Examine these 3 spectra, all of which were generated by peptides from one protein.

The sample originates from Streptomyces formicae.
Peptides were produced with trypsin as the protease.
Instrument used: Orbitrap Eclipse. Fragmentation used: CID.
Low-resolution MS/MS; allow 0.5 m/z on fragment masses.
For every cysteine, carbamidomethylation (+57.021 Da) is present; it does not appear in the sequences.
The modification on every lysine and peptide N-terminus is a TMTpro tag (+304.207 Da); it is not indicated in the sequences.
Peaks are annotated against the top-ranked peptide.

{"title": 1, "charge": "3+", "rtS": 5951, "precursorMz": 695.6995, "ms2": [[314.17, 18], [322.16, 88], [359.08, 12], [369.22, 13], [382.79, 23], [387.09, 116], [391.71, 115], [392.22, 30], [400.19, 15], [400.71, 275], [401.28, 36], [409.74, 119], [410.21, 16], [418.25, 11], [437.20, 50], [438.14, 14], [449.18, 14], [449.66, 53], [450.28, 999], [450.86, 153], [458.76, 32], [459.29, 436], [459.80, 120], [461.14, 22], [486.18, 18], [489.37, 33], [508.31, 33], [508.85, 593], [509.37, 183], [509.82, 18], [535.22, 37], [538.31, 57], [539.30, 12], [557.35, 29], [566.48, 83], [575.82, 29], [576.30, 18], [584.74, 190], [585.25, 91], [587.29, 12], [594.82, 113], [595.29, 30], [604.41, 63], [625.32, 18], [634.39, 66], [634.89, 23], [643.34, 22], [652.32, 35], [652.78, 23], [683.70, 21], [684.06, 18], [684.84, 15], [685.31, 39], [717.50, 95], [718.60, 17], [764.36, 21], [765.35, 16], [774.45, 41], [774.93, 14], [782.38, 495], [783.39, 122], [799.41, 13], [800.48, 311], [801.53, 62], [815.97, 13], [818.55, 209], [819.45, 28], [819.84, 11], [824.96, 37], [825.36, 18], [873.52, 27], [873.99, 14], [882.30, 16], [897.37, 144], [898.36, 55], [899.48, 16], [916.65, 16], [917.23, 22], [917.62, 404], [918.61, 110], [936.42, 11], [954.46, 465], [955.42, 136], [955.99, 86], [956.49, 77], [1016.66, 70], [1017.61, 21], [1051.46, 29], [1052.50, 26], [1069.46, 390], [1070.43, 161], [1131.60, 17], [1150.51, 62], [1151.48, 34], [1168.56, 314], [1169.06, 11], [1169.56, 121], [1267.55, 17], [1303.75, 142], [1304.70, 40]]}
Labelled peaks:
y(2)	322.16
y(3)	437.20
y(4)	538.31
y(5)	685.31
y(6)	782.38
y(6)^2+	391.71
y(7)	897.37
y(8)	954.46
y(9)	1069.46
y(9)^2+	535.22
y(10)	1168.56
y(10)^2+	584.74
y(11)^2+	634.39
b(2)	489.37
b(3)	604.41
b(4)	717.50
b(5)	818.55
b(5)^2+	409.74
b(6)	917.62
b(6)^2+	459.29
b(7)	1016.66
b(7)^2+	508.85
b(8)^2+	566.48
b(9)^2+	594.82
b(10)	1303.75
b(10)^2+	652.32
b(12)^2+	774.45
b(13)^2+	824.96
b(15)^2+	955.99
y(6)-H2O	764.36
y(9)-H2O	1051.46
y(10)-H2O	1150.51
y(10)-H2O^2+	575.82
b(5)-H2O	800.48
b(8)-H2O^2+	557.35
b(10)-H2O^2+	643.34
b(14)-H2O^2+	873.52
y(3) isotope	438.14
y(4) isotope	539.30
b(4) isotope	718.60
y(6) isotope	783.39
b(5)-H2O isotope	801.53
b(5) isotope	819.45
y(7) isotope	898.36
b(6) isotope	918.61
y(8) isotope	955.42
b(7) isotope	1017.61
y(9) isotope	1070.43
y(10)-H2O isotope	1151.48
b(10) isotope	1304.70
Matches: {"LADLTVVDGDPFTDFR": "secure, 99%"}

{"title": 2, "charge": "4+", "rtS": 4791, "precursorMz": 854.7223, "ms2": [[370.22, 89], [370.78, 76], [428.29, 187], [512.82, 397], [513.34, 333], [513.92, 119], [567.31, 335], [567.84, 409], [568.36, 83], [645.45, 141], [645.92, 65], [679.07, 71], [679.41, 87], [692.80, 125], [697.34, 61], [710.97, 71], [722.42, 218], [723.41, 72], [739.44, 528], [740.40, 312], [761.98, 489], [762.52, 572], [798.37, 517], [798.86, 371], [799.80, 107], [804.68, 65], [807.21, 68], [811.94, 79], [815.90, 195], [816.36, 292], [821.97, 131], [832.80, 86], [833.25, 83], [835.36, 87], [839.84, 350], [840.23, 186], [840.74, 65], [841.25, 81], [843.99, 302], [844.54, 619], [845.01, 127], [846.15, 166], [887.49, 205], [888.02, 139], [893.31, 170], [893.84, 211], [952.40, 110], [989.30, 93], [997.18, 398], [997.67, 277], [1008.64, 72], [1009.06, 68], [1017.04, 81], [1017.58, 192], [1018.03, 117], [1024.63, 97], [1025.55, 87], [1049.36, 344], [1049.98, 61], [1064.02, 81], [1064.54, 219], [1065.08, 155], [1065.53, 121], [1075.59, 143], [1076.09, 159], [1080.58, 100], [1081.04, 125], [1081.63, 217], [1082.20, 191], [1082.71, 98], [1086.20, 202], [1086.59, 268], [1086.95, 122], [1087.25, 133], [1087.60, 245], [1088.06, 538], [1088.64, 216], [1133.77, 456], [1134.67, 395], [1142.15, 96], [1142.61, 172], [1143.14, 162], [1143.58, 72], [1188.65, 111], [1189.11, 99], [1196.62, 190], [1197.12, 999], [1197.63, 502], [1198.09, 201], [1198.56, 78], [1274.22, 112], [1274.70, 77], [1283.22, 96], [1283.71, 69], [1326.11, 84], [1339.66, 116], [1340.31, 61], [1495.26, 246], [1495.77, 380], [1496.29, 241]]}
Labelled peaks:
y(3)	428.29
y(6)	739.44
y(6)^2+	370.22
y(9)	1024.63
y(9)^2+	512.82
y(19)^2+	1064.54
y(20)^2+	1142.61
y(20)^3+	761.98
y(23)^2+	1326.11
b(7)	1133.77
b(7)^2+	567.31
b(8)^2+	645.45
b(15)^2+	1017.04
b(16)^3+	710.97
b(18)^2+	1197.12
b(18)^3+	798.37
b(21)^2+	1339.66
b(24)^2+	1495.26
b(24)^3+	997.18
y(6)-NH3	722.42
y(6)-NH3 isotope	723.41
y(6) isotope	740.40
b(7) isotope	1134.67
Matches: {"FTLVRPDRPTTTETIPFDATLPVDRPR": "secure, 99%"}

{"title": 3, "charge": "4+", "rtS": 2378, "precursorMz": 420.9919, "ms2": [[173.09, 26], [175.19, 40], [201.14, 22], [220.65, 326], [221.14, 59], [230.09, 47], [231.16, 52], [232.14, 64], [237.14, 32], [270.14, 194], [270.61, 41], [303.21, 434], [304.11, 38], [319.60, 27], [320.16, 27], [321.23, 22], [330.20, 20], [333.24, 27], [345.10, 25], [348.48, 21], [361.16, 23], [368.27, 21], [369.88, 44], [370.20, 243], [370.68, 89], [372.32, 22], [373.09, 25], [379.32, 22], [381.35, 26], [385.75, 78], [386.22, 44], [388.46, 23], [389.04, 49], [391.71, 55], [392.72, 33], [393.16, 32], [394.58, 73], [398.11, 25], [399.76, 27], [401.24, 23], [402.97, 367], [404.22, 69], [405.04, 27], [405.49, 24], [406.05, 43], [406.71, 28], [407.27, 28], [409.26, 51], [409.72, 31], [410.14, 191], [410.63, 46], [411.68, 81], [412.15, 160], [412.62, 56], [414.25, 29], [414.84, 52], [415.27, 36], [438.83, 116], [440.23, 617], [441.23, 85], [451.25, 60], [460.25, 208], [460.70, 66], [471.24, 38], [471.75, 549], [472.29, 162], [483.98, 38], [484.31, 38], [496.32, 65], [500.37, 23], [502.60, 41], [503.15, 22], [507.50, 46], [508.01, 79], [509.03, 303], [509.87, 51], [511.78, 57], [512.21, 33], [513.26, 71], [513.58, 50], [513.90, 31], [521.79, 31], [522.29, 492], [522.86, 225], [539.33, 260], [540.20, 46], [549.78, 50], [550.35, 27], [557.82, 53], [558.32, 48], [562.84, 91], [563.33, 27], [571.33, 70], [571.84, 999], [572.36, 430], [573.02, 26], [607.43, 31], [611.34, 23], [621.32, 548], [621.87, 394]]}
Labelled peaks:
y(2)	232.14
y(3)	303.21
y(4)	440.23
y(4)^2+	220.65
y(5)	539.33
y(5)^2+	270.14
y(7)^2+	370.20
b(6)^2+	471.75
b(7)^2+	522.29
b(8)^2+	571.84
b(9)^2+	621.32
y(4) isotope	441.23
y(5) isotope	540.20
Matches: {"RPTPADTVVHAGR": "secure, 99%"}

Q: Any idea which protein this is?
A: TolB protein (KY5_0227c, A0A291Q171).

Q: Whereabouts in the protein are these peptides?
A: FTLVRPDRPTTTETIPFDATLPVDRPR (323-349), RPTPADTVVHAGR (638-650), LADLTVVDGDPFTDFR (1003-1018).

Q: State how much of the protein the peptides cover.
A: Coverage: 56 of 1080 residues, 5%.